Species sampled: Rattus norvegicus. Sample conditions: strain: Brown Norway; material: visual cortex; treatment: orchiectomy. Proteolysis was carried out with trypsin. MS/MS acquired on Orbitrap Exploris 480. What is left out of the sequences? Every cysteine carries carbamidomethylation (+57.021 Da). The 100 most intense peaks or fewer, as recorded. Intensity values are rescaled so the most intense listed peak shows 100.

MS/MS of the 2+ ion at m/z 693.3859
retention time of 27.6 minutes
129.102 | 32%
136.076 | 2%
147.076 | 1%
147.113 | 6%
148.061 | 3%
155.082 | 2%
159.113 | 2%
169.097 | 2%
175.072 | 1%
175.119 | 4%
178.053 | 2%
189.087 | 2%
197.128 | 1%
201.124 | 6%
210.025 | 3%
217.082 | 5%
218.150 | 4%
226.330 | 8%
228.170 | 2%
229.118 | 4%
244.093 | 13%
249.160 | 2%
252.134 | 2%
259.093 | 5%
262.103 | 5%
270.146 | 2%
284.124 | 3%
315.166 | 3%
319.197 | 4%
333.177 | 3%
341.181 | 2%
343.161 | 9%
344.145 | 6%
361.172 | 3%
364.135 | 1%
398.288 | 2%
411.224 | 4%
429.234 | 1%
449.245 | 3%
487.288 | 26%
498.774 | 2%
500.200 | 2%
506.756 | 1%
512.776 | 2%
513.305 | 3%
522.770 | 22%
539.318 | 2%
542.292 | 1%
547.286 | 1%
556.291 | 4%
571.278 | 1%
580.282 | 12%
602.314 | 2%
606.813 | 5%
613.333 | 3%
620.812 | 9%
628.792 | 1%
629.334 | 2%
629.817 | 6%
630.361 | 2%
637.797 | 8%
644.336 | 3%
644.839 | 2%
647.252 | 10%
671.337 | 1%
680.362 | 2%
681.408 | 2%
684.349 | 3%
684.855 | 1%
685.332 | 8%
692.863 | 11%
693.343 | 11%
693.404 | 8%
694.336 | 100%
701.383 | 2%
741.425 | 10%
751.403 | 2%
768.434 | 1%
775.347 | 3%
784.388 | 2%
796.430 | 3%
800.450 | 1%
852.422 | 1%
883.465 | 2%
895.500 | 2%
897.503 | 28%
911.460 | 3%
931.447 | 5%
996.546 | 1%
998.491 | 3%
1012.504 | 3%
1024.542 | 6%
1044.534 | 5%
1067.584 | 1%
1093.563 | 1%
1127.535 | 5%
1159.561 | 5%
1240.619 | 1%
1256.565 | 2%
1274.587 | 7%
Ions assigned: 147.113 is y1, 218.150 is y2, 319.197 is y3, 487.288 is y5, 602.314 is y6, 701.383 is y7, 800.450 is y8, 897.503 is y9, 513.305 is y10^2, 175.072 is b2, 262.103 is b3, 361.172 is b4, 996.546 is b10, 498.774 is b10^2, 1067.584 is b11, 129.102 is y1-H2O, 201.124 is y2-NH3, 244.093 is b3-H2O, 343.161 is b4-H2O, 147.076 is a2, 333.177 is a4, 252.134 is int PAT-H2O, 270.146 is int PAT, 284.124 is int DPA, 341.181 is int PATA, 411.224 is int PVVD
Likeliest peptide: SSSVKPVVDPATAK
Est. probability: 99%
Formula: C60H104N16O21; Bond coverage: 12 of 13; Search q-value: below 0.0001; Species: Rattus norvegicus; Measured neutral mass: 1384.757 Da; Order not fixed by the main ion series: none